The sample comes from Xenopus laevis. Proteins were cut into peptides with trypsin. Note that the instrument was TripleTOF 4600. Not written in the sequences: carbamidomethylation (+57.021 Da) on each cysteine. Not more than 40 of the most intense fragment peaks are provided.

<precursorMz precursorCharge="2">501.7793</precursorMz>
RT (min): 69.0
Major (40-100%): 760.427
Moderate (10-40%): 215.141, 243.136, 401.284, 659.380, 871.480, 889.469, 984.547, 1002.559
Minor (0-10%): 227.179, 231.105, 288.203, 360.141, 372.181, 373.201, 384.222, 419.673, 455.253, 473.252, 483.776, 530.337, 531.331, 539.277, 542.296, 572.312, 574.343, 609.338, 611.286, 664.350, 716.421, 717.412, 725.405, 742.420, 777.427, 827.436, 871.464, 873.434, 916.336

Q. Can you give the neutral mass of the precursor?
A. 1001.544 Da, obtained as 2 × (m/z − 1.00728).

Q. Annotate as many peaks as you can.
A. 288.203 (y2 +LR) | 401.284 (y3 +I) | 530.337 (y4 +E) | 659.380 (y5 +E) | 760.427 (y6 +T) | 889.469 (y7 +E) | 243.136 (b2 +LE) | 742.420 (y6-H2O) | 871.464 (y7-H2O) | 215.141 (a2) | 1002.559 (parent) | 227.179 (int IL) | 360.141 (int ETE) | 372.181 (int EEI)

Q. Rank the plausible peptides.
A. LETEEILR
ID confidence: 0.99
Runners-up: none close

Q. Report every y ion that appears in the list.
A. y2, y3, y4, y5, y6 and y7.

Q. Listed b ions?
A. b2.

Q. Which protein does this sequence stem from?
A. Polyribonucleotide nucleotidyltransferase 1, mitochondrial (XELAEV_18028835mg, A0A974CQI2), residues 324 to 331.